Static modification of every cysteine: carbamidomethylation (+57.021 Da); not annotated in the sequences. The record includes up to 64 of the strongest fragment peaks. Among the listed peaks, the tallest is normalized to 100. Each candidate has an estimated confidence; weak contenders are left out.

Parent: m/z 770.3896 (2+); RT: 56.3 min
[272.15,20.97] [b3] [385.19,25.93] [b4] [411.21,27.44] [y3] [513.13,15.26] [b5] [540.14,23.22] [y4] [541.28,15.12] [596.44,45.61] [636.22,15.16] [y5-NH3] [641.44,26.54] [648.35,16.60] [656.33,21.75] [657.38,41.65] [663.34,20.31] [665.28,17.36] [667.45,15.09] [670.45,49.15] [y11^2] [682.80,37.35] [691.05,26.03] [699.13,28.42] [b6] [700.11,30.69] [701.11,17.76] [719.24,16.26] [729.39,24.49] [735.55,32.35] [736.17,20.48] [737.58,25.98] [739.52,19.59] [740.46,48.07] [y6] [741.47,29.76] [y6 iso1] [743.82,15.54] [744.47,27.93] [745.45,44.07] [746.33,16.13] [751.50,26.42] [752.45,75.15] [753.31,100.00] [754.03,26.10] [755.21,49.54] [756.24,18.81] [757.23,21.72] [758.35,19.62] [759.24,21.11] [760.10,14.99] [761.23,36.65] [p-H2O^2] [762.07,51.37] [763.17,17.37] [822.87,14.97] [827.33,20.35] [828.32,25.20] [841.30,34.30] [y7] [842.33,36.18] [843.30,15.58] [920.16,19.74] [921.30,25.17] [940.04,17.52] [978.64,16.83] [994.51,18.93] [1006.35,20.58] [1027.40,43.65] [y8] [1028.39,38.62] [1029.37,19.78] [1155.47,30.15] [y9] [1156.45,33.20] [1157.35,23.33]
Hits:
  AEAIQWTSLEYTK - very strong
Formula: C70H106N16O23
Monoisotopic mass: 1538.7617 Da
Mass error: +1.9 ppm
Intensity explained: 24%
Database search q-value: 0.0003
Observed mass: 1538.765 Da
Stretches of unproven order: A1-E2, S8-L9, Y11-K13

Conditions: Enzyme used for proteolysis: trypsin. Fragmentation was done with CID. Expect fragment mass errors of up to 0.5 m/z.